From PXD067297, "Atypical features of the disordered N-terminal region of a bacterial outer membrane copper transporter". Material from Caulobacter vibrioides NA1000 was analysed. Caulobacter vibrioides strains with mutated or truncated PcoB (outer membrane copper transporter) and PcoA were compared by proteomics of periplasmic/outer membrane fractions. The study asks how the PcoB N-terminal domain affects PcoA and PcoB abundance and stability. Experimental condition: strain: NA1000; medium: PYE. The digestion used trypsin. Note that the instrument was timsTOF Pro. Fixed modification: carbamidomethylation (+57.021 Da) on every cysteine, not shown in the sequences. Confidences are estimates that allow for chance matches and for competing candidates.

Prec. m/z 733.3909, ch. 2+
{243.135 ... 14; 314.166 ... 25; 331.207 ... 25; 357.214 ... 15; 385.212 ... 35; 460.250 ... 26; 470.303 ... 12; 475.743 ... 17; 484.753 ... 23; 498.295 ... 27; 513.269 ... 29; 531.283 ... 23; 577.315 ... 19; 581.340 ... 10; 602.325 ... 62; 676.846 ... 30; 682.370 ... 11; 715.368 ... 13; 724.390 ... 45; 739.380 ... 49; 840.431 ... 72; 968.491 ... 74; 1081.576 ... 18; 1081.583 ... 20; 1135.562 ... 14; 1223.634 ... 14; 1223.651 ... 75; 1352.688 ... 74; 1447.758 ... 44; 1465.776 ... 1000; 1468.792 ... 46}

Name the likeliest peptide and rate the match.
IEAAIQTHAAEGVR - secure, 99%

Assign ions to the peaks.
1465.776	prec
1223.651	y12
968.491	y9
1352.688	y13
840.431	y8
602.325	y6
739.380	y7
724.390	prec-H2O²⁺
385.212	b4
676.846	y13²⁺
513.269	y5-H2O
498.295	b5
460.250	y4
314.166	b3
331.207	y3
531.283	y5
484.753	y9²⁺
1081.576	y10
475.743	y9-H2O²⁺
357.214	a4
243.135	b2
1135.562	b11